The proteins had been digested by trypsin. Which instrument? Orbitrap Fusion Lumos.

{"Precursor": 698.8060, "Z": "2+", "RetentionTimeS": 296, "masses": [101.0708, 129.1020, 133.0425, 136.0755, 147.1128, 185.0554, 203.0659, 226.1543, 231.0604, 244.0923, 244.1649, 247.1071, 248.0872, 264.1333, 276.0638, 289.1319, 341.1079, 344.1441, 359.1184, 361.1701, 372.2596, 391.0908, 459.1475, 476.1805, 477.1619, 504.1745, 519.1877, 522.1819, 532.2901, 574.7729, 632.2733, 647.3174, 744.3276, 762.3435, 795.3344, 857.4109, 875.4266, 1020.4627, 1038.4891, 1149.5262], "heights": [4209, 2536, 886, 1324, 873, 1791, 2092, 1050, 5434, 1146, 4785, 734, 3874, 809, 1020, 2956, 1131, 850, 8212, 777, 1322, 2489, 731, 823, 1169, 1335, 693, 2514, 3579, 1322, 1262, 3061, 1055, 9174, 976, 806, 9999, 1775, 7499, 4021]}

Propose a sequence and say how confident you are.
DDQYLDDC[Carbamidomethyl]KPK
Estimated probability: 0.99

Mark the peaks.
101.0708 → Imm-Q
129.1020 → y1-H2O
133.0425 → Imm-C(cam)
136.0755 → Imm-Y
147.1128 → y1
203.0659 → a2
226.1543 → y2-H2O
231.0604 → b2
244.0923 → DQ internal
244.1649 → y2
276.0638 → DC[Carbamidomethyl] internal
289.1319 → C[Carbamidomethyl]K internal
341.1079 → b3-H2O
344.1441 → LDD internal
359.1184 → b3
372.2596 → y3
391.0908 → DDC[Carbamidomethyl] internal
504.1745 → b4-H2O
519.1877 → DDC[Carbamidomethyl]K internal
522.1819 → b4
532.2901 → y4
574.7729 → y9-H2O 2+
647.3174 → y5
744.3276 → y6-H2O
762.3435 → y6
857.4109 → y7-H2O
875.4266 → y7
1038.4891 → y8
1149.5262 → y9-NH3